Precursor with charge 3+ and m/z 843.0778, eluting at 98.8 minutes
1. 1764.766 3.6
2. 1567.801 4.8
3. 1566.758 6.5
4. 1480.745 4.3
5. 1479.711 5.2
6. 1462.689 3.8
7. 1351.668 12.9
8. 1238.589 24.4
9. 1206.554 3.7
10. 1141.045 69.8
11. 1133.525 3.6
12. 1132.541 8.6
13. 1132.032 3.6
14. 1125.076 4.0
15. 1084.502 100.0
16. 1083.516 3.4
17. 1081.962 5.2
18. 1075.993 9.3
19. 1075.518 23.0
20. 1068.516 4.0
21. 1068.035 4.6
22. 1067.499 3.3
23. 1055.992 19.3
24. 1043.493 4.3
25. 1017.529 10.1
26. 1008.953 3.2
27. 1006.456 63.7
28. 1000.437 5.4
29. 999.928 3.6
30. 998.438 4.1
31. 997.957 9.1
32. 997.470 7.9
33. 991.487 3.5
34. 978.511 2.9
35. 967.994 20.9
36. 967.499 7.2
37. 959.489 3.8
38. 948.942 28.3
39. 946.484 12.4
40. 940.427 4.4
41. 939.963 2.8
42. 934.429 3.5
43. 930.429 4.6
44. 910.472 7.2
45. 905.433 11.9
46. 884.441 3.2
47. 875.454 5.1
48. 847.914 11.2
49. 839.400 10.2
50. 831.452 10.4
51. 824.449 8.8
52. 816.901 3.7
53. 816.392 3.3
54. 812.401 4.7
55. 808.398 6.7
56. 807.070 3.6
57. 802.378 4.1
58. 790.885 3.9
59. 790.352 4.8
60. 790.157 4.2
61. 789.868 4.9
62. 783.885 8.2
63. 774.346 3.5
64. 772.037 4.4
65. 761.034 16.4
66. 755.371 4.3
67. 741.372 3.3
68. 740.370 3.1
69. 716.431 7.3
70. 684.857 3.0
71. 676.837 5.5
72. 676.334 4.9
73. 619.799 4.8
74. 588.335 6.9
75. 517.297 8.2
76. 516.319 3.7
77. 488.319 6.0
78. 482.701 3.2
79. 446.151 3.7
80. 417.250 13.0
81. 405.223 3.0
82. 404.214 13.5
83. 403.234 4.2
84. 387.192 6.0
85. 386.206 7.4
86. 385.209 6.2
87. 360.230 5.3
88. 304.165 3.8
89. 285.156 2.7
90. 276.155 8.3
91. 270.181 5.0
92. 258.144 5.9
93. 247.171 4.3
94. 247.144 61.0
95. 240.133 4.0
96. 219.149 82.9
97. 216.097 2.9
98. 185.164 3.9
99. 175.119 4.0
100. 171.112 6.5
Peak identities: 276.155 is y2, 404.214 is y3, 517.297 is y4, 588.335 is y5, 716.431 is y6, 831.452 is y7, 946.484 is y8, 1075.518 is y9, 1238.589 is y10, 619.799 is y10^2, 1351.668 is y11, 676.334 is y11^2, 740.370 is y12^2, 1566.758 is y13, 783.885 is y13^2, 847.914 is y14^2, 905.433 is y15^2, 948.942 is y16^2, 1006.456 is y17^2, 1055.992 is y18^2, 1084.502 is y19^2, 1141.045 is y20^2, 761.034 is y20^3, 247.144 is b2, 360.230 is b3, 417.250 is b4, 516.319 is b5, 258.144 is y2-H2O, 386.206 is y3-H2O, 839.400 is y14-NH3^2, 940.427 is y16-NH3^2, 1075.993 is y19-NH3^2, 1132.032 is y20-H2O^2, 1132.541 is y20-NH3^2, 219.149 is a2, 488.319 is a5, 171.112 is IG internal, 216.097 is QS internal, 270.181 is VIG internal, 385.209 is IGVD internal, 446.151 is DSDQ internal, 676.837 is y11^2 isotope
Peptide call: FVIGVDSDQSQLYEDDKAIQEK
Posterior probability: 99%
Mods: none; Precursor error: -0.4 ppm; Matched intensity: 72%; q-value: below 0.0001; Stretches of unproven order: F1-V2, E21-K22

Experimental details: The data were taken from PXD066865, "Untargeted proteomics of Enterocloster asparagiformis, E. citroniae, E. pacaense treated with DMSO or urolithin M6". Recorded for this sample: material: cell lysate; treatment: vehicle (DMSO); time: 4 h. Digest: trypsin. Data were collected on Orbitrap Fusion.